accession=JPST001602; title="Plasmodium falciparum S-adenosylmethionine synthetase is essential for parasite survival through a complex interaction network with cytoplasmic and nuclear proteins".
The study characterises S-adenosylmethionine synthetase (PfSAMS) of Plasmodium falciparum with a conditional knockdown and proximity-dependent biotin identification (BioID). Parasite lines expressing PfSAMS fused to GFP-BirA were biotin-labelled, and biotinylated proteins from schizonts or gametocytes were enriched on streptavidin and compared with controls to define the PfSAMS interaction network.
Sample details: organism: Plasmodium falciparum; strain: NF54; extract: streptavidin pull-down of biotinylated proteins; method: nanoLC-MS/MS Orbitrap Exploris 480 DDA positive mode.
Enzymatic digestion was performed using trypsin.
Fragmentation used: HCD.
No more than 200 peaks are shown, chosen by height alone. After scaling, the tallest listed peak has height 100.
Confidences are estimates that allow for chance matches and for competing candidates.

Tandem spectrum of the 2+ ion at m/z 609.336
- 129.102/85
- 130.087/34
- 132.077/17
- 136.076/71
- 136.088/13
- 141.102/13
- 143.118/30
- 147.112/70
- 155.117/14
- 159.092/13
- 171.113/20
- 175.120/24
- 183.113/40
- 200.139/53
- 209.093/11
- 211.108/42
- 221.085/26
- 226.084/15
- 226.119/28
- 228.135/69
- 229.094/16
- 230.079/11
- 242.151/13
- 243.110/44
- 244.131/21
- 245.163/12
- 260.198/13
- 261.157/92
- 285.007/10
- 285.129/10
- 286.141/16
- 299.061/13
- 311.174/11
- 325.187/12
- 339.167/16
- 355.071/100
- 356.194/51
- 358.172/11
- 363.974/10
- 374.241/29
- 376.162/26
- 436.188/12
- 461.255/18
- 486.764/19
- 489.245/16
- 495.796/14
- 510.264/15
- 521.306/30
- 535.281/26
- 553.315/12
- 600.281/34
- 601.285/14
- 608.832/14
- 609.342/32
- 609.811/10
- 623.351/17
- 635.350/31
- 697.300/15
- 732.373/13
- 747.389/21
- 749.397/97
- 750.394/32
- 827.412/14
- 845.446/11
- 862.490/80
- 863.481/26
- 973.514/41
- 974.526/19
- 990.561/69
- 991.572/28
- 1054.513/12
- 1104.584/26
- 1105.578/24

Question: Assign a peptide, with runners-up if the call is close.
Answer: INQLNNFINK
Certainty: 99%
Other contenders: none

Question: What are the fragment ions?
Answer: 749.397 y(6); 261.157 y(2); 129.102 y(1)-H2O; 862.490 y(7); 147.112 y(1); 228.135 b(2); 200.139 a(2); 356.194 b(3); 243.110 int(NQ); 211.108 b(2)-NH3; 973.514 y(8)-NH3; 130.087 y(1)-NH3; 750.394 y(6) 13C; 635.350 y(5); 521.306 y(4); 374.241 y(3); 1104.584 y(9); 376.162 int(NNF); 1105.578 y(9) 13C; 244.131 y(2)-NH3; 974.526 y(8)-NH3 13C; 229.094 int(NN); 339.167 b(3)-NH3; 489.245 int(LNNF); 827.412 b(7)-NH3; 732.373 y(6)-NH3; 242.151 int(QL); 845.446 y(7)-NH3

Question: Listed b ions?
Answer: b2 and b3.

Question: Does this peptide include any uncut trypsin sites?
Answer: No missed sites.